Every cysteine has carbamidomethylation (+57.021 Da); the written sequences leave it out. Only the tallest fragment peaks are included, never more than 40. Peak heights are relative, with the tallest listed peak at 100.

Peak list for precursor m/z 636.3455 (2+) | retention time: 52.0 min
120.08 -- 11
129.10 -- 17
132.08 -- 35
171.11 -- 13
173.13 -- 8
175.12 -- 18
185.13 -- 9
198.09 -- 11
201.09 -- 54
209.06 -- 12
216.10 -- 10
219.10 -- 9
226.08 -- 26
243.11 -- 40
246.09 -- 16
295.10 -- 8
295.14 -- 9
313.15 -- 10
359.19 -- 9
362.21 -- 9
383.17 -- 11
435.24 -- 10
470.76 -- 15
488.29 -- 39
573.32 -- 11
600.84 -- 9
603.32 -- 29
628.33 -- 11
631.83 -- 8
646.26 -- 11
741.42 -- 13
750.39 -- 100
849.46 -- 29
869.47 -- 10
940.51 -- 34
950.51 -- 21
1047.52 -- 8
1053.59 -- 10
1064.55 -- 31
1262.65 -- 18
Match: KETPATIQAIEA
Conf.: almost certain, 99%
Also possible: n/a
Modified residues: none; Molecular formula: C55H94N14O20; Share of listed intensity explained: 24%; Bonds covered: 6 of 11; Taxon: Phaffia rhodozyma; Neutral mass: 1270.676 Da; Order taken from the database: K1-T3, P4-T6, E11-A12
Annotated peaks:
mz,ion
219.10,y2 +EA
359.19,b3 +KET
628.33,b6 +PAT
741.42,b7 +I
869.47,b8 +Q
435.24,b8(2+)
940.51,b9 +A
470.76,b9(2+)
1053.59,b10 +I
201.09,y2-H2O
362.21,b7-H2O(2+)

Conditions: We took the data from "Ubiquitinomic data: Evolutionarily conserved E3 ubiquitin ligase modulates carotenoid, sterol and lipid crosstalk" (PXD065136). The sample was obtained from Phaffia rhodozyma. Proteins were proteolysed with trypsin. The instrument was Q Exactive HF-X, and the fragmentation method was HCD.